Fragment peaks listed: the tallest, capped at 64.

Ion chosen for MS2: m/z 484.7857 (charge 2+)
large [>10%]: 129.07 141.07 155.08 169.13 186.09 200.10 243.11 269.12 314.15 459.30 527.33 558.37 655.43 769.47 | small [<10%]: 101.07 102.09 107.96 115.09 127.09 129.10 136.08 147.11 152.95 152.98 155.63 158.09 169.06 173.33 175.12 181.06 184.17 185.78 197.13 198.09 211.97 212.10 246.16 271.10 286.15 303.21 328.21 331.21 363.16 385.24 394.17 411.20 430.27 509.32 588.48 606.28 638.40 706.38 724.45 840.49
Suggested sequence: AGANPVGVRK
Estimated probability: 99%
Modified residues: none; Chemical formula: C41H73N15O12; Calculated monoisotopic mass: 967.5563 Da; Precursor mass error: +0.6 ppm; Neutral mass: 967.557 Da; Peptide ends: one end was not made by the enzyme; Order not shown by the fragments: A1-G2, G7-V8
Fragment ions:
a2+: 101.07
b2+: 129.07
y1-H2O+: 129.10
y1+: 147.11
int AN-CO: 158.09
int PV-CO: 169.13
int AN: 186.09
int PV: 197.13
b3+: 200.10
int NP: 212.10
int GAN: 243.11
a4+: 286.15
y2+: 303.21
b4+: 314.15
y6++: 328.21
y7++: 385.24
b5-NH3+: 394.17
b5+: 411.20
y4+: 459.30
int PVGVR: 509.32
y5+: 558.37
y6-NH3+: 638.40
y6+: 655.43
y7+: 769.47

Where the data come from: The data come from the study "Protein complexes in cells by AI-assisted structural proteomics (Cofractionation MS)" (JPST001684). Sample origin: Bacillus subtilis subsp. subtilis str. 168. The sample: strain: 168. The proteins underwent trypsin digestion. Acquisition was done on Q Exactive.